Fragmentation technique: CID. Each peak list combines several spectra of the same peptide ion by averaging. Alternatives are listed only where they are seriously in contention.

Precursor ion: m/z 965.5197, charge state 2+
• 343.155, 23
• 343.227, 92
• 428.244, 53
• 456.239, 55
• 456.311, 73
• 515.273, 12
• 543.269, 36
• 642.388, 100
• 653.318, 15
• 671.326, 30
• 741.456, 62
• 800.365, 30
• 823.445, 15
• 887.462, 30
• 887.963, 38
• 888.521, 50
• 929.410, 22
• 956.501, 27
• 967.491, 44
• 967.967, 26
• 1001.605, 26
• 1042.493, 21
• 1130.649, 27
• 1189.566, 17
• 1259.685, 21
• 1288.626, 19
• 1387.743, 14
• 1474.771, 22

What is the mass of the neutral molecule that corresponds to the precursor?
Computed: 1929.025 Da. Method: (m/z − 1.00728) × 2.

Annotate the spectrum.
343.155 b4 | 343.227 y3 | 428.244 a5 | 456.239 b5 | 456.311 y4 | 515.273 a6 | 543.269 b6 | 642.388 y5 | 653.318 b7-H2O | 671.326 b7 | 741.456 y6 | 800.365 b8 | 887.462 y15(2+) | 887.963 y15(2+)+i | 888.521 y7 | 929.410 b9 | 956.501 precursor-H2O(2+) | 1001.605 y8 | 1042.493 b10 | 1130.649 y9 | 1189.566 b11 | 1259.685 y10 | 1288.626 b12 | 1387.743 y11 | 1474.771 y12

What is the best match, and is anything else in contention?
GVEGLSQEELFVWLPVK (high)